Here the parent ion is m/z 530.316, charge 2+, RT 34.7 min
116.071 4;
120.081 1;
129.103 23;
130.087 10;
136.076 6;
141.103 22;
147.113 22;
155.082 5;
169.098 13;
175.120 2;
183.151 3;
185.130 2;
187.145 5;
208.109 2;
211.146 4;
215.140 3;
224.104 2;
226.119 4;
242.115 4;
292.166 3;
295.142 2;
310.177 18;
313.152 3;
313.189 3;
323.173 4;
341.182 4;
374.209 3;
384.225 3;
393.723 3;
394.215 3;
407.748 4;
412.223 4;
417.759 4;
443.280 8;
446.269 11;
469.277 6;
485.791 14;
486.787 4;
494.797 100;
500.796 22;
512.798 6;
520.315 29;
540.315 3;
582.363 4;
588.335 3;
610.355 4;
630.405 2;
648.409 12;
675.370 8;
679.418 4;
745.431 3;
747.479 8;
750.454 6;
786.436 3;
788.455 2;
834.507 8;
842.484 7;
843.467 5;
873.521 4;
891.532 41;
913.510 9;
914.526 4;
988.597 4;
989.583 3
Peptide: APGSVKPIYK, probability 99%
Mods: none
Elemental formula: C50H82N12O13
Share of listed intensity explained: 76%
From protein: Large ribosomal subunit protein mL66 (MRPS18A, Q9NVS2)
Position in protein: 155-164
Organism: Homo sapiens
Residues whose order the peaks leave open: P7-I8
Annotation: y1-18 at 129.10 | y1-17 at 130.09 | imm. Y at 136.08 | a2 at 141.10 | y1 at 147.11 | int(PG) at 155.08 | b2 at 169.10 | int(PI-28) at 183.15 | b3-18 at 208.11 | int(PI) at 211.15 | int(PGS-18) at 224.10 | b3 at 226.12 | int(PGS) at 242.12 | y2-18 at 292.17 | b4-18 at 295.14 | y2 at 310.18 | b4 at 313.15 | int(PGSV) at 341.18 | int(PIY) at 374.21 | a5 at 384.23 | b5 at 412.22 | y7^2 at 417.76 | y8^2 at 446.27 | int(PGSVK) at 469.28 | y9-18^2 at 485.79 | y9^2 at 494.80 | y4 at 520.32 | b6 at 540.32 | y5 at 648.41 | y6 at 747.48 | b8 at 750.45 | y7 at 834.51 | y8-18 at 873.52 | y8 at 891.53 | b9 at 913.51

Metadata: The sample was taken from Homo sapiens. The fragments were produced by HCD.